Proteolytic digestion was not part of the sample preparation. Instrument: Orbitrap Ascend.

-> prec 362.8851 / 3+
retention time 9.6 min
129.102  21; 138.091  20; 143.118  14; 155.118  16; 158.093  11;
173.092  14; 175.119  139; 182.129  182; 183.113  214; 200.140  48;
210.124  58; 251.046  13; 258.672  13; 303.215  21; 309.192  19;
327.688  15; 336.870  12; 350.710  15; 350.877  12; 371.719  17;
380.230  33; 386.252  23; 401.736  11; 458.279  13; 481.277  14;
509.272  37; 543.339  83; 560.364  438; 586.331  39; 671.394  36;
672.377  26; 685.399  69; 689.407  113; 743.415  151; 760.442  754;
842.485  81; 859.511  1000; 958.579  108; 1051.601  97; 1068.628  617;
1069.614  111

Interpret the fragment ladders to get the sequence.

For the precursor at m/z 362.8851 in charge state 3+, the neutral mass is 1085.633 Da.

y ions read from the C-terminal end; the starting point is water plus a proton (19.018):
y1 175.119: +156.101 = R
y2 303.215: +128.096 = K
y4 560.364: +257.149 = a gap consistent with E + K, or R + T
y5 689.407: +129.043 = E
y6 760.442: +71.035 = A
y7 859.511: +99.069 = V
y8 958.579: +99.068 = V
The whole peptide (MH+) lies 128.06 above the last y ion, matching Q

Sequence with mass gaps: QVVAE{257.149}KR.

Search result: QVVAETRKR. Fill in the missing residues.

257.149 = TR (calculated 257.149)
Calculated mass 1085.631 Da; observed 1085.633 Da.

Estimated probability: 99%
Ion assignments: 158.093 -> y1-NH3+ | 175.119 -> y1+ | 200.140 -> a2+ | 210.124 -> b2-H2O+ | 303.215 -> y2+ | 309.192 -> b3-H2O+ | 371.719 -> y6-H2O++ | 380.230 -> b4-H2O+ | 386.252 -> int TRK | 509.272 -> b5-H2O+ | 543.339 -> y4-NH3+ | 560.364 -> y4+ | 671.394 -> y5-H2O+ | 672.377 -> y5-NH3+ | 689.407 -> y5+ | 743.415 -> y6-NH3+ | 760.442 -> y6+ | 842.485 -> y7-NH3+ | 859.511 -> y7+ | 958.579 -> y8+